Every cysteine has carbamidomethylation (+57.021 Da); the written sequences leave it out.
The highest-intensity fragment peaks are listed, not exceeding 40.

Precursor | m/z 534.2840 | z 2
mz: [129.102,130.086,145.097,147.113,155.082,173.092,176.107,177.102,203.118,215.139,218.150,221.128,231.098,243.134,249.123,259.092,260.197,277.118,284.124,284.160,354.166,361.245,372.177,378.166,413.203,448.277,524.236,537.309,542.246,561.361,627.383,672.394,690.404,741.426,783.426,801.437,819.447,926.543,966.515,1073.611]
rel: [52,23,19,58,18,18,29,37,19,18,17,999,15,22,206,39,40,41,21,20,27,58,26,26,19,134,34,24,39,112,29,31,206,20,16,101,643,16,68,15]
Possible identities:
#1 TFEEISTLK	0.99
Modified residues: none; Formula: C48H78N10O17; Calculated mass: 1066.5546 Da; Intensity explained: 88%; Protein's organism: Sulfurospirillum multivorans; Measured neutral mass: 1066.553 Da; Residues the ladder does not order: none
Interpreted peaks: y1 = 147.113, y2 = 260.197, y3 = 361.245, y4 = 448.277, y5 = 561.361, y6 = 690.404, y7 = 819.447, y8 = 966.515, b2 = 249.123, b3 = 378.166, y1-H2O = 129.102, y1-NH3 = 130.086, y6-H2O = 672.394, y7-H2O = 801.437, a2 = 221.128, internal-TL = 215.139, internal-EE-CO = 231.098, internal-EI = 243.134, internal-EE = 259.092, internal-FE = 277.118, internal-EEI-H2O = 354.166, internal-EEI = 372.177

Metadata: The study covers Sulfurospirillum multivorans and Sulfurospirillum cavolei NBRC 109482. Recorded for this sample: material: cells; extract: crude extract, short SDS gel cleanup. Proteins were cut into peptides with trypsin. Recorded with HCD fragmentation (instrument: Orbitrap Fusion).